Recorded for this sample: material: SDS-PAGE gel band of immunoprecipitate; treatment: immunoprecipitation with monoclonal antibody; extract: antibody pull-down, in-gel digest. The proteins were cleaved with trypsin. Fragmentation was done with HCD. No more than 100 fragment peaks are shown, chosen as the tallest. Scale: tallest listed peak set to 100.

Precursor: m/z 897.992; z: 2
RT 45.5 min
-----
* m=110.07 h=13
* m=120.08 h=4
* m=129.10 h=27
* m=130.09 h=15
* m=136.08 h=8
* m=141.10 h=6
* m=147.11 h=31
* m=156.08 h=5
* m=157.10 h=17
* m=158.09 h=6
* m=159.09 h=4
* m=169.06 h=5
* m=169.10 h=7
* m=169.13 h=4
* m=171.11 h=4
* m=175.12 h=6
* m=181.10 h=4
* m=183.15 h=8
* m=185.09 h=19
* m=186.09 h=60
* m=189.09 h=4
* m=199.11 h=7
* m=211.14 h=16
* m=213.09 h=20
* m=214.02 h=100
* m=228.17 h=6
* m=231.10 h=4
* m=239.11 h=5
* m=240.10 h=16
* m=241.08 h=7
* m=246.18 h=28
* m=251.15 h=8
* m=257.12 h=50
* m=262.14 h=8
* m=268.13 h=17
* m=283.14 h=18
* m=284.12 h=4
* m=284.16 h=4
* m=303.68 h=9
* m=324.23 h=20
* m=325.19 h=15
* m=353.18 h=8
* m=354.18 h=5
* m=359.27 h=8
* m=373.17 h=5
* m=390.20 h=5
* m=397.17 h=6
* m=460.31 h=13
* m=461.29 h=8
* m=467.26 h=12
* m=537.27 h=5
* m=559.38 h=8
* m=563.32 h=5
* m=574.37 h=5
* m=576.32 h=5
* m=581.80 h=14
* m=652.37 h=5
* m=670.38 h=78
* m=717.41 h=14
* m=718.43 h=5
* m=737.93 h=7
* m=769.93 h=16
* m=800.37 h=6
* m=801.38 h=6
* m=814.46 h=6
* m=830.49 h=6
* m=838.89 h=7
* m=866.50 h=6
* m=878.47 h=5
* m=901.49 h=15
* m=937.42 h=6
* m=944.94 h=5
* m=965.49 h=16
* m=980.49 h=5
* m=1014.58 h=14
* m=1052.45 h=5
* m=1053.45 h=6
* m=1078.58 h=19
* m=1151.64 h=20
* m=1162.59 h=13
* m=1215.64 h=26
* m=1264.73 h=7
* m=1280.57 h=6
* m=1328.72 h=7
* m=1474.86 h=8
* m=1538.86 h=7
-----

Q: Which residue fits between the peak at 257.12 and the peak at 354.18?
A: Here the gap is 97.06, a match for proline (P) with its residue mass of 97.05.

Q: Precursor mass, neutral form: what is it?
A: 1793.969 Da, obtained as 2 × (m/z − 1.00728).

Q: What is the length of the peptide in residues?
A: Residue count: 17.

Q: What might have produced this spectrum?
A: {"NAAPILHLSGM[Oxidation]DVTIVK": "very strong"}

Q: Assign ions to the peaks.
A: 110.07 is imm. H | 129.10 is y1-H2O | 130.09 is y1-NH3 | 147.11 is y1 | 158.09 is a2 | 169.06 is b2-NH3 | 186.09 is b2 | 228.17 is y2-H2O | 239.11 is b3-H2O | 240.10 is b3-NH3 | 246.18 is y2 | 257.12 is b3 | 324.23 is int. PIL | 354.18 is b4 | 359.27 is y3 | 460.31 is y4 | 461.29 is int. PILH | 467.26 is b5 | 559.38 is y5 | 563.32 is b6-NH3 | 574.37 is int. PILHL | 717.41 is b7 | 737.93 is y14-CH4SO^2+ | 769.93 is y14^2+ | 814.46 is y8-CH4SO | 830.49 is b8 | 878.47 is y8 | 965.49 is y9 | 1014.58 is y10-CH4SO | 1078.58 is y10 | 1151.64 is y11-CH4SO | 1215.64 is y11 | 1264.73 is y12-CH4SO | 1328.72 is y12 | 1474.86 is y14-CH4SO | 1538.86 is y14

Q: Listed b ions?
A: b2, b3, b4, b5, b7 and b8.

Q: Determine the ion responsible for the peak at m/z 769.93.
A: m/z 769.93 is assigned as y14^2+, that is, the last 14 residues (PILHLSGMDVTIVK), charge 2+.

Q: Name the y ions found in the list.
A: y1, y2, y3, y4, y5, y8, y9, y10, y11, y12 and y14.